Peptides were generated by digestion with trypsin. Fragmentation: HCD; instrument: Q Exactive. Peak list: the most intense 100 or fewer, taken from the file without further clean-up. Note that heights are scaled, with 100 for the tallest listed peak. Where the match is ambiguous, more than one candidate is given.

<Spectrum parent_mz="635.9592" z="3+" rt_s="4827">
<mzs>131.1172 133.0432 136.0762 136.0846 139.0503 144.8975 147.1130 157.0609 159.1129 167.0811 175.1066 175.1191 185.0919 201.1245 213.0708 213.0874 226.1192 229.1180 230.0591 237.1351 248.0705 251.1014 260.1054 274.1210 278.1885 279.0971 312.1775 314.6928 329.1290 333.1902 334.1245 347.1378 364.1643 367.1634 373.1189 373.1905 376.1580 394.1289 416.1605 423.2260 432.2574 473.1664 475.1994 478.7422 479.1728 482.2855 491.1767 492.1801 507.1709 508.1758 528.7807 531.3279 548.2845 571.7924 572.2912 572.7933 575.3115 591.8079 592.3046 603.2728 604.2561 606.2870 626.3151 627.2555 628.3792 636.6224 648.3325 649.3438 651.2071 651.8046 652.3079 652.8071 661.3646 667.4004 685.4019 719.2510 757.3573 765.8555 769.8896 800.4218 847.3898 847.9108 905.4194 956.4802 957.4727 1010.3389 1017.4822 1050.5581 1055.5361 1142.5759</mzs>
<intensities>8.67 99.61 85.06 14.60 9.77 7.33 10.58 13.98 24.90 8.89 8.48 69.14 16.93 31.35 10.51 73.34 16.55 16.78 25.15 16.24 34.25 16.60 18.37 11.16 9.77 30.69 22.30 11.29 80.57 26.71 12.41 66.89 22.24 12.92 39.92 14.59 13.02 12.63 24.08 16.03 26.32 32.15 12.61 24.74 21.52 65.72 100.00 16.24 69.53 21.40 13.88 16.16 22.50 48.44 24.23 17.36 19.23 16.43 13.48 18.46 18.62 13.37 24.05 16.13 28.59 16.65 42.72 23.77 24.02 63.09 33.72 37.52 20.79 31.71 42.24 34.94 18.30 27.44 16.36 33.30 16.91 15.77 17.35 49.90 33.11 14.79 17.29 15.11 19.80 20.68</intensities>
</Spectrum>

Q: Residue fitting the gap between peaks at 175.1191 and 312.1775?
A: With a residue mass of 137.0589, histidine (H) matches the gap of 137.0584.

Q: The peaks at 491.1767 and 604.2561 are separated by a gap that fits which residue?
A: The separation is 113.0794, consistent with leucine or isoleucine (L/I) at residue mass 113.0841.

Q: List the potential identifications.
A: PDYDLC(cam)SVC(cam)EGKGLHR - 0.99

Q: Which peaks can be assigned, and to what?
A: 133.0432: immonium C(cam), 136.0762: immonium Y, 175.1191: y1+, 185.0919: a2+, 213.0874: b2+, 312.1775: y2+, 329.1290: internal-C(cam)SV-H2O, 347.1378: internal-C(cam)SV, 376.1580: b3+, 473.1664: b4-H2O+, 475.1994: internal-C(cam)EGK, 478.7422: y8++, 482.2855: y4+, 491.1767: b4+, 492.1801: b4+ 13C, 507.1709: internal-C(cam)SVC(cam), 508.1758: internal-C(cam)SVC(cam) 13C, 571.7924: y10++, 572.2912: y10++ 13C, 572.7933: y10++ 13C2, 604.2561: b5+, 651.8046: y11++, 652.3079: y11++ 13C, 652.8071: y11++ 13C2, 667.4004: y6+, 757.3573: y13-NH3++, 765.8555: y13++, 847.3898: y14++, 956.4802: y8+, 1055.5361: y9+, 1142.5759: y10+

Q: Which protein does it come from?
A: Sequestosome-1 (SQSTM1, Q13501), residues 146 to 161.